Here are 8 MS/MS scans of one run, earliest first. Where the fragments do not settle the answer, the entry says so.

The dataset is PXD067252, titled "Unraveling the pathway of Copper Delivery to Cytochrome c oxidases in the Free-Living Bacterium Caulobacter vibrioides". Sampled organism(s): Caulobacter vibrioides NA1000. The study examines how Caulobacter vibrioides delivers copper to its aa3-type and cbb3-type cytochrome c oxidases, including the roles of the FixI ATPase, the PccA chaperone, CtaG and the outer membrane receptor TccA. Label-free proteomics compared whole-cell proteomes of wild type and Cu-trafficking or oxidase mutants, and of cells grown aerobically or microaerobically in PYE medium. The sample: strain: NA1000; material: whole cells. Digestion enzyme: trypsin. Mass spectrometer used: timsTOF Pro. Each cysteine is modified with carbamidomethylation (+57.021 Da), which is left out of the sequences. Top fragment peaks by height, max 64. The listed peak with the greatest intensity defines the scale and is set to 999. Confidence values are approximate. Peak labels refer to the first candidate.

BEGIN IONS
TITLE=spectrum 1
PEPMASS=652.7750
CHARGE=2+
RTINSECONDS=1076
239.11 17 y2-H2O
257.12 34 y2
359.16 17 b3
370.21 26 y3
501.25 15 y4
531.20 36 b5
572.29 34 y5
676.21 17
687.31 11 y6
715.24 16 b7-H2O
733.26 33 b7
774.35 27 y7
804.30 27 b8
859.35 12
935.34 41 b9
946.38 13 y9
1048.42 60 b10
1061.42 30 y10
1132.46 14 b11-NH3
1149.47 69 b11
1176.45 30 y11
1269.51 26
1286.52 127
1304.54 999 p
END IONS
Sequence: KDDGDSDAMLTH 99%

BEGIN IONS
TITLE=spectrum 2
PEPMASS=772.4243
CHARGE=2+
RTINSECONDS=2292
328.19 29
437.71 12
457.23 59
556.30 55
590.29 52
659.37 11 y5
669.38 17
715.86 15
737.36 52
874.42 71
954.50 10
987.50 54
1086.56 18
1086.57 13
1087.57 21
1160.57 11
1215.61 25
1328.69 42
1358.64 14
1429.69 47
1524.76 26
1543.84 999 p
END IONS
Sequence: AREQVTSILEELR 60%
Further peaks fit a co-eluting peptide: DVIEVLHFSGAEAR/2 at m/z 771.90, with 328.19 (b3); 556.30 (b5); 590.29 (y6); 669.38 (b6); 737.36 (y7); 874.42 (y8); 987.50 (y9); 1086.57 (y10); 1215.61 (y11); 1328.69 (y12)

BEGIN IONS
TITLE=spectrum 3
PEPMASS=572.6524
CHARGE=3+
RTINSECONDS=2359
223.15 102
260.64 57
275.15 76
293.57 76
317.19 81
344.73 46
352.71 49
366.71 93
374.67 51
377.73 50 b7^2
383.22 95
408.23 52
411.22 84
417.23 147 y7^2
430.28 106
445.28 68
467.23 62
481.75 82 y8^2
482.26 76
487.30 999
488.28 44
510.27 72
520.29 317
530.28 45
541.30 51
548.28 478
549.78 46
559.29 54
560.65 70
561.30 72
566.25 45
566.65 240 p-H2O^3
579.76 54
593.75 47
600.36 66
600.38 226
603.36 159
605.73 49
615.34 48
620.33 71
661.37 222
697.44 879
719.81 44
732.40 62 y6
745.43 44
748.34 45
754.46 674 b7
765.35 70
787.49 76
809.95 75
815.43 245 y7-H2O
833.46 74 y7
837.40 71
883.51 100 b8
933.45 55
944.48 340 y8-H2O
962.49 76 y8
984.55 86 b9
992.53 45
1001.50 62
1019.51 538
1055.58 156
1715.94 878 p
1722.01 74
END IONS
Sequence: LNALVSRETCARVAR 60%

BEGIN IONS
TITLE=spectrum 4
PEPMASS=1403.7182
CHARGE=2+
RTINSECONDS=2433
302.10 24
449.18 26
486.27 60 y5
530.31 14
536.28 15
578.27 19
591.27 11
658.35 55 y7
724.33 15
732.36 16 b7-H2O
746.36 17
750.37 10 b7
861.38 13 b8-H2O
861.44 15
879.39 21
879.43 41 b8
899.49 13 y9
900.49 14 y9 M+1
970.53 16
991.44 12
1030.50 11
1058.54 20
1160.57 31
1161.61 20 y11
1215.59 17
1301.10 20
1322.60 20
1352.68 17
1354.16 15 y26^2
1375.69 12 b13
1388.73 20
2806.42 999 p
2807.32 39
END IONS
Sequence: VDSYATLEPQGITGVNYVQITAGAPNK 90%

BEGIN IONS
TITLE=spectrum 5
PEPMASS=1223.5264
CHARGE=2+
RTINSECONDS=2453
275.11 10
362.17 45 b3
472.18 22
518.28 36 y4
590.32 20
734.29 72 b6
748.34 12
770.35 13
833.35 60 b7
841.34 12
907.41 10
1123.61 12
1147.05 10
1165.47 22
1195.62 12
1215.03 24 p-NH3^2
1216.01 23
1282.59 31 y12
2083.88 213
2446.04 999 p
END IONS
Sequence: TM[Oxidation]IPCDVTDDASMDAAFAEIEK 60%

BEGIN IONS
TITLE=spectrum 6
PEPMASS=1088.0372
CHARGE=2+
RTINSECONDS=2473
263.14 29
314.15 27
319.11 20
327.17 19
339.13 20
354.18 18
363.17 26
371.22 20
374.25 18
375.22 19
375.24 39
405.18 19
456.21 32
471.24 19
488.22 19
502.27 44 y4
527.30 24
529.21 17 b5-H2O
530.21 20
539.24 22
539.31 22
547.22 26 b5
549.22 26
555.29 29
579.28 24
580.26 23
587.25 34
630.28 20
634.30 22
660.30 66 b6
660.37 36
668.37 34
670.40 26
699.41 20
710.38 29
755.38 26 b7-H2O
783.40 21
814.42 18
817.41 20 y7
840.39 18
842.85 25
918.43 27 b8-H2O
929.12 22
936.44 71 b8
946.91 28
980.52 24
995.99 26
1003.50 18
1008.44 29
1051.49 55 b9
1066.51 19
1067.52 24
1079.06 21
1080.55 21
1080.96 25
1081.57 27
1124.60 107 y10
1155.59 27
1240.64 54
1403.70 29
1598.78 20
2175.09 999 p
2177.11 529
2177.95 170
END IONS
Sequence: ESACVLLYDPPLSEVAQQR 90%

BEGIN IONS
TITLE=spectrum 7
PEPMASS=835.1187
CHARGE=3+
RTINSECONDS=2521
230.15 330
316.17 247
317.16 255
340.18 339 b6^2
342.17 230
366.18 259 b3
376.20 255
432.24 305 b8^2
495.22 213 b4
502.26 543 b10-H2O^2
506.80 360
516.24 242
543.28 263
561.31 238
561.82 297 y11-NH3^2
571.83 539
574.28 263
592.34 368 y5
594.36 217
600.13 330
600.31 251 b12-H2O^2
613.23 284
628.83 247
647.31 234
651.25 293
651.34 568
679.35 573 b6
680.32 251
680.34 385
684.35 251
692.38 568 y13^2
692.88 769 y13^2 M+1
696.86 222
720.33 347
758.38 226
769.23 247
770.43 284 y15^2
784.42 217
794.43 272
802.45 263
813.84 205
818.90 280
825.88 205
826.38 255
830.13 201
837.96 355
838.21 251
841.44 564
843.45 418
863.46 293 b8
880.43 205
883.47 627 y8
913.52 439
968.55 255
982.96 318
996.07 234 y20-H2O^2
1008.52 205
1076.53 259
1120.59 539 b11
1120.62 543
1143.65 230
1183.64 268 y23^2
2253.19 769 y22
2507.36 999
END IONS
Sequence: HLDEAILATGVPFAGKPGHGQFLK 90%

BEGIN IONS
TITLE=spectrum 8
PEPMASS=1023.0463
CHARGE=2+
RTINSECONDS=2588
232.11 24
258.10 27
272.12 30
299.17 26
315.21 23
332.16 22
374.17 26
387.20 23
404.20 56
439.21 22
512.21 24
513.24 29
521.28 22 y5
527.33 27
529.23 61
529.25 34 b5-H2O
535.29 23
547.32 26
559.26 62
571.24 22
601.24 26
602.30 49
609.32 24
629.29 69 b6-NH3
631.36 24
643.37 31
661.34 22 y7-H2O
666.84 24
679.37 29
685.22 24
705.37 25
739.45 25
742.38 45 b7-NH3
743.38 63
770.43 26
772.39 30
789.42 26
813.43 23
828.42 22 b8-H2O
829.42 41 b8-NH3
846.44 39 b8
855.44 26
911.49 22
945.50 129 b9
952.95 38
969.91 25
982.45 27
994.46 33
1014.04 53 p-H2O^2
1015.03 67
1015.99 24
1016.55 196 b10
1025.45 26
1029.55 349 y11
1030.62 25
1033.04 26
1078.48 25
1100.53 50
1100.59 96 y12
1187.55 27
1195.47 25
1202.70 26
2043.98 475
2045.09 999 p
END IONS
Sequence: QFGVDVISVAPGPVASGFAAR 60%